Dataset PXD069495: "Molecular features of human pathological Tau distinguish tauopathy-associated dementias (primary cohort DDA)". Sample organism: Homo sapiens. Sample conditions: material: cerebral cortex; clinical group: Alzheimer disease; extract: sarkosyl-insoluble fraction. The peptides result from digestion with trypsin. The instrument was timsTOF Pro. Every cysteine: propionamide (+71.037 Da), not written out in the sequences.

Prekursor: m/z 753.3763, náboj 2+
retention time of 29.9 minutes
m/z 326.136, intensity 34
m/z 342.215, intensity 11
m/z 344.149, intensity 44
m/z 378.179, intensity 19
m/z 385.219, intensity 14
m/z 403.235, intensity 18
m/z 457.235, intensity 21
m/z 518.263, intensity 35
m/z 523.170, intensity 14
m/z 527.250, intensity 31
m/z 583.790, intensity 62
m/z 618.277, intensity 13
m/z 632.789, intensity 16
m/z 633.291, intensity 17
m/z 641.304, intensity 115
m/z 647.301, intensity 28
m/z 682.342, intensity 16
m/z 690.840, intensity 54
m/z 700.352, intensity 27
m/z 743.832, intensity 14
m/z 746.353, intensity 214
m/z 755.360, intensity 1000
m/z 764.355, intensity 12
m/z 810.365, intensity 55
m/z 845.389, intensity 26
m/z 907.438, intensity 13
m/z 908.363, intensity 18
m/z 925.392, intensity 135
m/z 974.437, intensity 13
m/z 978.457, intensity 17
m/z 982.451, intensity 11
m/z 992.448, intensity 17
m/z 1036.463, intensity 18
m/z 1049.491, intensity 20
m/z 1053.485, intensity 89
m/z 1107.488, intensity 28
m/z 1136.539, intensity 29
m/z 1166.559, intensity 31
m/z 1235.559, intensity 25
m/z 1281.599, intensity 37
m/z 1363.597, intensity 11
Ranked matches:
1. VGNVSAACTSQELR 65%
2. none of these 35%
Observed mass: 1504.738 Da
Identified fragments: 457.24: b5, 978.46: y8, 1049.49: y9, 1136.54: y10